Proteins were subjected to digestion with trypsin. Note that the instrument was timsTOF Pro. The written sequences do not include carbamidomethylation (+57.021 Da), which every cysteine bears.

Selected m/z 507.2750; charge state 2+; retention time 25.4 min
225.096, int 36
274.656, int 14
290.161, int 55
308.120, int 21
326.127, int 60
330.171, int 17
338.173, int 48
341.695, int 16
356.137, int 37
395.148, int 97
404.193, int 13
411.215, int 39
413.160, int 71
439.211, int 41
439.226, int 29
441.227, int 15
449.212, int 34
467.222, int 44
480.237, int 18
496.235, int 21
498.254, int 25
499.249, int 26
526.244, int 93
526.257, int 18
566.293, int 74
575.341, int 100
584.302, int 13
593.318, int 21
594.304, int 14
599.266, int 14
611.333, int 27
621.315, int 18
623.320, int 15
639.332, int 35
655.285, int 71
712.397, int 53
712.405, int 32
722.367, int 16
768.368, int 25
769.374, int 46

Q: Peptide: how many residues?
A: Residue count: 9.

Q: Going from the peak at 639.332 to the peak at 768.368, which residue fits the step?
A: Here the gap is 129.036, a match for glutamate (E) with its residue mass of 129.043.

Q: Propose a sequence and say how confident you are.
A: LGMHSIEVK (firm)

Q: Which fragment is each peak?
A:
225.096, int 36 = unassigned
274.656, int 14 = unassigned
290.161, int 55 = unassigned
308.120, int 21 = unassigned
326.127, int 60 = int GMH
330.171, int 17 = unassigned
338.173, int 48 = unassigned
341.695, int 16 = unassigned
356.137, int 37 = int MHS
395.148, int 97 = unassigned
404.193, int 13 = unassigned
411.215, int 39 = a4
413.160, int 71 = int GMHS
439.211, int 41 = b4
439.226, int 29 = unassigned
441.227, int 15 = unassigned
449.212, int 34 = unassigned
467.222, int 44 = int HSIE
480.237, int 18 = unassigned
496.235, int 21 = unassigned
498.254, int 25 = unassigned
499.249, int 26 = unassigned
526.244, int 93 = b5
526.257, int 18 = unassigned
566.293, int 74 = unassigned
575.341, int 100 = y5
584.302, int 13 = unassigned
593.318, int 21 = unassigned
594.304, int 14 = unassigned
599.266, int 14 = unassigned
611.333, int 27 = a6
621.315, int 18 = b6-H2O
623.320, int 15 = unassigned
639.332, int 35 = b6
655.285, int 71 = unassigned
712.397, int 53 = y6
712.405, int 32 = unassigned
722.367, int 16 = unassigned
768.368, int 25 = b7
769.374, int 46 = unassigned

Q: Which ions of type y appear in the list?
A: y5 and y6.